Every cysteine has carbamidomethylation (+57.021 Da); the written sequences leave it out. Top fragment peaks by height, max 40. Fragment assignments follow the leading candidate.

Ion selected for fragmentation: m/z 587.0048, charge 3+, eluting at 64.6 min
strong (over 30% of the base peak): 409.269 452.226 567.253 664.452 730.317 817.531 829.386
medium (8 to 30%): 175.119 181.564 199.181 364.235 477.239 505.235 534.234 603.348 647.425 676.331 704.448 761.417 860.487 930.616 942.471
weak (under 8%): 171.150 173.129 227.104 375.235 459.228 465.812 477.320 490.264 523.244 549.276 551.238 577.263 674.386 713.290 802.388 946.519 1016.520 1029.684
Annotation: 730.317 (y5), 817.531 (b6), 409.269 (b6^2), 567.253 (y4), 829.386 (y6), 452.226 (y3), 930.616 (b7), 647.425 (b5), 175.119 (y1), 364.235 (b3), 942.471 (y7), 199.181 (a2), 477.320 (b4), 465.812 (b7^2), 713.290 (y5-NH3), 1029.684 (b8)
Top candidate: IIHLK(+42.01)K(+42.01)LVYDYNR, probability 90%
PTMs: acetylation on K5 and acetylation on K6
Chemical formula: C83H131N21O21
Share of listed intensity explained: 65%
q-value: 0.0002
Protein match: Glycerol-3-phosphate O-acyltransferase 2 (GPT2, P36148)
Neutral mass: 1757.993 Da
Order not shown by the fragments: I1-H3, Y11-N12

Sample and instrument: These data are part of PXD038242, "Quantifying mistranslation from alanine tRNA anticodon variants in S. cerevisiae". The sample material stems from Saccharomyces cerevisiae. Conditions of this sample: material: cells; medium: medium lacking leucine and uracil. Protein cleavage by trypsin. These are HCD spectra acquired on Orbitrap Eclipse.